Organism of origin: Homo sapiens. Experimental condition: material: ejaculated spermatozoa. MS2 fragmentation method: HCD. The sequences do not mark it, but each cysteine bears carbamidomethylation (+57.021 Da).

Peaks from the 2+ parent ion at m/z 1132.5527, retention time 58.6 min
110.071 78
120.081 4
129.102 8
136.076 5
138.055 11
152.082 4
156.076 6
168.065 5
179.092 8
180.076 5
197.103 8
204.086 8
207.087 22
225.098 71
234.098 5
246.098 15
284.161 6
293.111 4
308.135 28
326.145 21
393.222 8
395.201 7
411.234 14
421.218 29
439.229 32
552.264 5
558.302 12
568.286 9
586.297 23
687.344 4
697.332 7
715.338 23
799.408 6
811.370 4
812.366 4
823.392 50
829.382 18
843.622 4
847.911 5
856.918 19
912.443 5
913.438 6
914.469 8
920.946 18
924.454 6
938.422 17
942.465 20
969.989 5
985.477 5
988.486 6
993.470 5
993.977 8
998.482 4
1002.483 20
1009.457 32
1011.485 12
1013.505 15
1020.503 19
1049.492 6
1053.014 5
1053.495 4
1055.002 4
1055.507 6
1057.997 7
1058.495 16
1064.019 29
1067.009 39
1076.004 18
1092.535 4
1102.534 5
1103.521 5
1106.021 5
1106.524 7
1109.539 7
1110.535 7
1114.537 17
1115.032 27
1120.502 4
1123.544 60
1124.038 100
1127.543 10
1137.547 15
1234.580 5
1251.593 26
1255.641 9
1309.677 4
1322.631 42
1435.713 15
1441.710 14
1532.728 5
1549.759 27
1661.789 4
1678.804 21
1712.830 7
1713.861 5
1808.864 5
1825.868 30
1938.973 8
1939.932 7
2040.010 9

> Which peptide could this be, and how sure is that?
HSTIFENLANKADRDQYEL
P(correct): 99%

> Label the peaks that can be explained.
parent-NH3 2+: 1124.038
imm(H): 110.071
b2: 225.098
parent-H2O 2+: 1123.544
y6: 823.392
y11: 1322.631
b18 2+: 1067.009
b4: 439.229
y8: 1009.457
y15: 1825.868
b4-H2O: 421.218
y18 2+: 1064.019
b3-H2O: 308.135
y13: 1549.759
y10: 1251.593
b6: 715.338
b5: 586.297
b2-H2O: 207.087
b3: 326.145
y14: 1678.804
b8: 942.465
b17 2+: 1002.483
y17 2+: 1020.503
b15 2+: 856.918
b7: 829.382
b16 2+: 920.946
y7: 938.422
b18-NH3 2+: 1058.495
b9: 1013.505
y9: 1137.547
y12: 1435.713
b13: 1441.710
a4: 411.234
a5: 558.302
b10: 1127.543
b11: 1255.641
y17: 2040.010
b5-H2O: 568.286
a8: 914.469
b17-NH3 2+: 993.977
a2: 197.103
b10-H2O isotope: 1110.535
b15: 1712.830
b10-H2O: 1109.539
b6-H2O: 697.332
b18-H2O 2+: 1057.997
y15 2+: 913.438
y18-NH3 2+: 1055.507
b14 2+: 799.408
b8-H2O: 924.454
y13-NH3: 1532.728
imm(Y): 136.076
b17-H2O 2+: 993.470
y16 2+: 969.989
b15-H2O 2+: 847.911
y4: 552.264
b16-NH3 2+: 912.443
y10-NH3: 1234.580
imm(F): 120.081
y14-NH3: 1661.789
internal YE: 293.111
y18-H2O 2+: 1055.002
a6: 687.344
b7-H2O: 811.370

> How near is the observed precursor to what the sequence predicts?
Theory gives m/z 1132.5507; the error is then +1.7 ppm.

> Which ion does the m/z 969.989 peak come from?
m/z 969.989 is identified as y16 2+, representing the last 16 residues (IFENLANKADRDQYEL), charge 2+.

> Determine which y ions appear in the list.
y4, y6, y7, y8, y9, y10, y11, y12, y13, y14, y15, y16, y17 and y18.

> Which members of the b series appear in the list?
b2, b3, b4, b5, b6, b7, b8, b9, b10, b11, b13, b14, b15, b16, b17 and b18.